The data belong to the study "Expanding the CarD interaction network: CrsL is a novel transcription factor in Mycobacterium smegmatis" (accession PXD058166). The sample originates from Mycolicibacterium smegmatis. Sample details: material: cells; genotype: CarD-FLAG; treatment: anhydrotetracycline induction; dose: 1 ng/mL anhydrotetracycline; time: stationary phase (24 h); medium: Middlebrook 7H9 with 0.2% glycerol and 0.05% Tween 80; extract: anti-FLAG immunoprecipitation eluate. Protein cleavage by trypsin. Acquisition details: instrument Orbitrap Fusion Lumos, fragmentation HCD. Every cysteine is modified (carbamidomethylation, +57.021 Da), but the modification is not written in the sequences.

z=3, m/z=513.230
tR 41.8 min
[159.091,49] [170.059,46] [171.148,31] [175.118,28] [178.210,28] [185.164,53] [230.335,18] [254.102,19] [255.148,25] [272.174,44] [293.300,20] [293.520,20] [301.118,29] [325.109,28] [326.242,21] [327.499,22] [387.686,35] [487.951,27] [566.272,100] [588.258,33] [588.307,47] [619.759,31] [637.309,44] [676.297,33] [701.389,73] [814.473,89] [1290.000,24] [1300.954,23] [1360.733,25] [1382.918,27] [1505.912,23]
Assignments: y1 +R at 175.118, y4 +PYM at 566.272, y5 +A at 637.309, y6^2 +H at 387.686, y10^2 at 619.759, y11^2 +L at 676.297, a2 at 272.174, imm W at 159.091
Match: WLM(ox)DAMHAPYMR (low, 55%); or WLMDAM(ox)HAPYMR (low, 45%)
The peaks do not settle the modification site.